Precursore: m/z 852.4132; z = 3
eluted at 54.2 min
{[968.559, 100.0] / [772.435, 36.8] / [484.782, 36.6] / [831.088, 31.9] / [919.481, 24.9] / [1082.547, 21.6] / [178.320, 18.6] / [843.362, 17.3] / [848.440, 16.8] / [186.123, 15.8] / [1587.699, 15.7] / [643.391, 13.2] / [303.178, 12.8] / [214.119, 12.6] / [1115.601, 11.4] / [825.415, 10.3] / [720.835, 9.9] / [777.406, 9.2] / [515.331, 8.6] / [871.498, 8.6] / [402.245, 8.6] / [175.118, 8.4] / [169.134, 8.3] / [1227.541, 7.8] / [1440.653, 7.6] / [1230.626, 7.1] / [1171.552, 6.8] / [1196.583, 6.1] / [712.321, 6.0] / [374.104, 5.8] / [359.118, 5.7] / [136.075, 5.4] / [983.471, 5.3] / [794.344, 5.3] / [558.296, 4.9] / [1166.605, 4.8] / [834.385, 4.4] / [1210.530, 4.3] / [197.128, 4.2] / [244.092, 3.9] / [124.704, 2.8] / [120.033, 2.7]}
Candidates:
* NVAQNHLAAYNEDM[Oxidation]PVEQLVQR, high, 99%
Modified residues: oxidation on M14
Matched intensity: 85%
Precursor neutral mass: 2554.218 Da
Order not fixed by the main ion series: N1-V2, A3-L7
Interpreted peaks: 136.075 immonium Y, 169.134 int(PV-CO), 175.118 y1, 186.123 a2, 197.128 int(PV), 214.119 b2, 244.092 int(NE), 303.178 y2, 359.118 int(NED), 402.245 y3, 484.782 y8++, 515.331 y4, 558.296 y9++, 643.391 y5, 712.321 b13-NH3++, 720.835 b13++, 772.435 y6, 777.406 b7, 794.344 b14++, 831.088 parent-CH4SO+++, 848.440 b8, 871.498 y7, 919.481 b9, 968.559 y8, 1082.547 b10, 1115.601 y9, 1171.552 y20++, 1196.583 b11, 1230.626 y10, 1440.653 b13, 1587.699 b14

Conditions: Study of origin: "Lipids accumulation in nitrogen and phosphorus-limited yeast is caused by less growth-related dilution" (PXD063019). Species in the dataset: Yarrowia lipolytica and Rhodotorula toruloides. Conditions of this sample: strain: IFO0880; material: cells; method: label-free data-dependent acquisition, Orbitrap Fusion Lumos. The enzyme used for digestion was trypsin. The fragmentation method was HCD.